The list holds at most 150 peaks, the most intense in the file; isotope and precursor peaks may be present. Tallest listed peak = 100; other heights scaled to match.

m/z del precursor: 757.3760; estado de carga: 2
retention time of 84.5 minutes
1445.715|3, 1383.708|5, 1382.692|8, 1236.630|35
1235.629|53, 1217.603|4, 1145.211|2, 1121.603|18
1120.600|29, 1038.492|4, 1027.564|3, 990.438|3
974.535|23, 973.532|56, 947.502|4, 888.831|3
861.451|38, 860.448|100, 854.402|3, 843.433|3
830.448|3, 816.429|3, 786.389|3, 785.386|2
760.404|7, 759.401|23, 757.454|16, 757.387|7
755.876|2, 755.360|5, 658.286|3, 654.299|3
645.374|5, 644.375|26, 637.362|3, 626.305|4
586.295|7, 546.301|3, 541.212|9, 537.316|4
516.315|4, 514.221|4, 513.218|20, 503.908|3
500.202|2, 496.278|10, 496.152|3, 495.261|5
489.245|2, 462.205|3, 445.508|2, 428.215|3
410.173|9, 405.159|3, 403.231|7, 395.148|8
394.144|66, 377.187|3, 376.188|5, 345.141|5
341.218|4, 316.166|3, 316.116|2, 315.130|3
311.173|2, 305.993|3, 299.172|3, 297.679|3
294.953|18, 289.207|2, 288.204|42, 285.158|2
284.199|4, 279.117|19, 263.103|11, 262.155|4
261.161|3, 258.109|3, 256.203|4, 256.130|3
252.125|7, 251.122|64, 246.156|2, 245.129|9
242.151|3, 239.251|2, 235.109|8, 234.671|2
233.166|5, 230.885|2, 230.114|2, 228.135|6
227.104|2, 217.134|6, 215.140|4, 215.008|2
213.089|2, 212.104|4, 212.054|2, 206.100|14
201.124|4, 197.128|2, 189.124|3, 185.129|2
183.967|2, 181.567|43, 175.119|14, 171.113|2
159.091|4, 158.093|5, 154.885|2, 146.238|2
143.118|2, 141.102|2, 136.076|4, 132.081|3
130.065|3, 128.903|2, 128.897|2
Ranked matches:
1. MFDFITDQIDLR (almost certain, 99%)
PTMs: none; Mass error: +6.1 ppm; Bond coverage: 11 of 11; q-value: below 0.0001; Species: Saccharomyces cerevisiae; Order not fixed by the main ion series: none
Peaks accounted for:
mz,ion
158.093,y1-NH3
175.119,y1
197.128,internal IT-H2O
215.140,internal IT
233.166,internal FI-CO
235.109,internal FD-CO
242.151,internal QI
251.122,a2
252.125,a2 isotope
261.161,internal FI
263.103,internal FD
279.117,b2
288.204,y2
289.207,y2 isotope
345.141,internal TDQ
376.188,internal DFI
394.144,b3
395.148,b3 isotope
403.231,y3
410.173,internal FDF
513.218,a4
514.221,a4 isotope
516.315,y4
541.212,b4
626.305,a5
644.375,y5
645.374,y5 isotope
654.299,b5
759.401,y6
760.404,y6 isotope
860.448,y7
861.451,y7 isotope
973.532,y8
974.535,y8 isotope
1120.600,y9
1121.603,y9 isotope
1235.629,y10
1236.630,y10 isotope
1382.692,y11

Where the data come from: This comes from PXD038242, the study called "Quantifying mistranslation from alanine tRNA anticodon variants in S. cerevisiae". The biological material was derived from Saccharomyces cerevisiae. Digestion of the proteins employed trypsin. Instrument = Orbitrap Eclipse; fragmentation = HCD.